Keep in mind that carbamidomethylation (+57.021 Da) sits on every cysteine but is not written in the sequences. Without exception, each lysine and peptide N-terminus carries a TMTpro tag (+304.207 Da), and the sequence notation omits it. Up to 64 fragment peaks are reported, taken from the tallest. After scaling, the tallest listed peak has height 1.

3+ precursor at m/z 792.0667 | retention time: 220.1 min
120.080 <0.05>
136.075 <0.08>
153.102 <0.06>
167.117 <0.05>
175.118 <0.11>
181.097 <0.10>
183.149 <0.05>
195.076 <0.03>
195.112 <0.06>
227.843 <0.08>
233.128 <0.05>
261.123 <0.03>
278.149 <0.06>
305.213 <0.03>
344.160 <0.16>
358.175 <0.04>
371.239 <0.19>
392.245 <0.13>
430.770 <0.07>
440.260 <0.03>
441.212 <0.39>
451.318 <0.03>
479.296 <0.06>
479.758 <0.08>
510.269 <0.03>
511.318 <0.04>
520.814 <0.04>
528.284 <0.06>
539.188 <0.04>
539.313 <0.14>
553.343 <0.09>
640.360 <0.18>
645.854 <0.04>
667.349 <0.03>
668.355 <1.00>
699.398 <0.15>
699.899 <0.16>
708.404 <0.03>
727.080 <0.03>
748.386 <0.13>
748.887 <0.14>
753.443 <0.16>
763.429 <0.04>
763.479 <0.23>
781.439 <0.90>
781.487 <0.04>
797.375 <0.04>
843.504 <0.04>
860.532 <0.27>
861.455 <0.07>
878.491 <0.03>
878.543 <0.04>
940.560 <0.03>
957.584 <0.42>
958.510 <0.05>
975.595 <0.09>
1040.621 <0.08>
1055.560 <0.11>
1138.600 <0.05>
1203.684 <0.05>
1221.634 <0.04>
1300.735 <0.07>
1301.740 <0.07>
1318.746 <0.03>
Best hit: SFELPPYT[+79.9663]PPPILS[+79.9663]PVR
Estimated confidence: high
Competing matches: none close
Calculated mass: 2373.1747 Da
Precursor error: +1.5 ppm
Intensity explained: 73%
Backbone bonds with an ion: 11 of 16
Source protein: Mitotic deacetylase-associated SANT domain protein (MIDEAS, Q6PJG2)
Location: 648-664
Order not fixed by the main ion series: P6-Y7, P11-S14, P15-V16
Ions assigned:
  175.118 y1
  371.239 y3
  861.455 y7
  958.510 y8
  479.758 y8^2+
  1055.560 y9
  528.284 y9^2+
  797.375 y13^2+
  392.245 b1
  539.313 b2
  668.355 b3
  781.439 b4
  878.491 b5
  1138.600 b7
  440.260 y4-98
  553.343 y5-98
  763.479 y7-98
  860.532 y8-98
  430.770 y8-98^2+
  957.584 y9-98
  479.296 y9-98^2+
  748.386 y13-98^2+
  763.429 b4-18
  1221.634 b8-98
  511.318 a2
  640.360 a3
  753.443 a4
  167.117 int PP-28
  195.112 int PP
  233.128 int PY-28
  261.123 int PY
  358.175 int PPY
  539.188 int PPYT[+79.9663]
  120.080 Imm-F
  136.075 Imm-Y
  305.213 tag ion
  748.887 y13-98^2+ isotope

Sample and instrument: Species sampled: Homo sapiens. The sample: method: TMTpro 18-plex, Orbitrap HCD MS2. The peptides come from proteins digested with trypsin. Fragmentation technique: HCD.